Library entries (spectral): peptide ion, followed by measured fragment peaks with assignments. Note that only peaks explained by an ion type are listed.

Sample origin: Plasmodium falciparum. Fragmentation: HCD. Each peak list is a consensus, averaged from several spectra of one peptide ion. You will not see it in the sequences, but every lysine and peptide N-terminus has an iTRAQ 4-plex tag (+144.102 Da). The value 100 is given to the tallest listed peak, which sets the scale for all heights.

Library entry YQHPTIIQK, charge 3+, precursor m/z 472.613
110.071 : 11 H immonium
136.076 : 7 Y immonium
145.108 : 18 intact tag
171.113 : 5 int PT-CO
181.097 : 22 int PT-H2O
199.107 : 4 int PT
235.119 : 4 int HP
274.189 : 3 y1-NH3+
287.149 : 4 b3++
291.215 : 77 y1+
308.173 : 5 b1+
377.193 : 19 b5-H2O++
386.198 : 5 b5++
401.264 : 34 y2-H2O+
402.246 : 82 y2-NH3+
419.274 : 20 y2+
422.276 : 5 y6++
433.738 : 3 b6-H2O++
436.231 : 33 b2+
466.610 : 20 precursor-H2O+++
481.799 : 3 y7-H2O++
514.350 : 3 y3-H2O+
515.331 : 13 y3-NH3+
532.357 : 100 y3+
545.295 : 69 a3+
555.283 : 4 b3-H2O+
573.291 : 63 b3+
645.442 : 50 y4+
746.490 : 17 y5+
753.379 : 6 b5-H2O+
843.543 : 7 y6+
Confidence: very high, 99%